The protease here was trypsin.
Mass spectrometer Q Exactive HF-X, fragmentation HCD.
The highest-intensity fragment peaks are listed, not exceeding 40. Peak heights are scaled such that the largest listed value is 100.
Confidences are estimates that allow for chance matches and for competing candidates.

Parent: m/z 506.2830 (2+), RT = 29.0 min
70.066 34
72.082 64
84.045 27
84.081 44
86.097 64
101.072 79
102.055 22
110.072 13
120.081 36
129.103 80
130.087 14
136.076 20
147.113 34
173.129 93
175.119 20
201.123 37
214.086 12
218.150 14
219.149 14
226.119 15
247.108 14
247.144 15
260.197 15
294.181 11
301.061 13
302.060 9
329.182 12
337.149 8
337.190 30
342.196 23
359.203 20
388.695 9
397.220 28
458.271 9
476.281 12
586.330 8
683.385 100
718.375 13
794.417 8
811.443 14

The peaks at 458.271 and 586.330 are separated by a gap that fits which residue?
The difference is 128.059, which corresponds to glutamine (Q), residue mass 128.059.

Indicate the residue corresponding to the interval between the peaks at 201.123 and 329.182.
Gap: 128.059 | Match: glutamine (Q) | Residue mass: 128.059

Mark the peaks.
* 175.119 = y1 +R
* 359.203 = y3 +SP
* 458.271 = y4 +V
* 586.330 = y5 +Q
* 683.385 = y6 +P
* 342.196 = y6++
* 811.443 = y7 +Q
* 201.123 = b2 +SI
* 329.182 = b3 +Q
* 794.417 = y7-NH3
* 397.220 = y7-H2O++
* 173.129 = a2
* 226.119 = internal-QP
* 70.066 = Imm-P
* 72.082 = Imm-V
* 84.045 = Imm-Q-NH3
* 86.097 = Imm-L/I
* 101.072 = Imm-Q

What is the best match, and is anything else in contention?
{"SIQPQVSPR": "99%"}

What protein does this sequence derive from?
Growth factor receptor-bound protein 10 (GRB10, Q13322), residues 98 to 106.

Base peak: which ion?
m/z 683.385 = y6; the last 6 residues (PQVSPR), charge 1+.

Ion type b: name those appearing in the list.
b2 and b3.